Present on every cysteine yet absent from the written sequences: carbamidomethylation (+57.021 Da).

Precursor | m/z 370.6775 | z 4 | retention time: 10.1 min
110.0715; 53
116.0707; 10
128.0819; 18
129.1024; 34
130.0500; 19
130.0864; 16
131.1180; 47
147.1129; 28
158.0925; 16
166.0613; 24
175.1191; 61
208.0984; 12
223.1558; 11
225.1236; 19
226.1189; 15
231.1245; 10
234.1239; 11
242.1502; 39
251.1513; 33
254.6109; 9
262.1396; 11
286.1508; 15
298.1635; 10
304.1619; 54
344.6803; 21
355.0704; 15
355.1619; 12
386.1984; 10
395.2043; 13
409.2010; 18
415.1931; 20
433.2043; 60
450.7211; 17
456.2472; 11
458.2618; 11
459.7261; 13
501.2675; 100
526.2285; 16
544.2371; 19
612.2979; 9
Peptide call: KHHLDGETEEER
Reliability: near certain, 99%
Alternatives: none in contention
Modifications: none
Error: +4.0 ppm
Bonds covered: 6 of 11
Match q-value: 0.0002
Protein match: Glutathione S-transferase Mu 1 (Gstm1, P10649)
Location: 83-94
Species: Mus musculus
Measured neutral mass: 1478.681 Da
Explained peaks: y1 = 175.1191 | y2 = 304.1619 | y3 = 433.2043 | b6(2+) = 344.6803 | b7(2+) = 409.2010 | b8(2+) = 459.7261 | y1-NH3 = 158.0925 | y2-H2O = 286.1508 | y3-H2O = 415.1931 | y3-H2O(2+) = 208.0984 | y4-H2O = 544.2371 | b3-NH3 = 386.1984 | b8-H2O(2+) = 450.7211 | int(HL-CO) = 223.1558 | int(HL) = 251.1513 | H immonium = 110.0715

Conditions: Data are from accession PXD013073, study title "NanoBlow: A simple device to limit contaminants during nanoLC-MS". In terms of species, the sample is from Mus musculus. Sample conditions: material: brain tryptic digest; dose: 500 ng peptide injected. Digestion protease: trypsin. Measured on Q Exactive (HCD).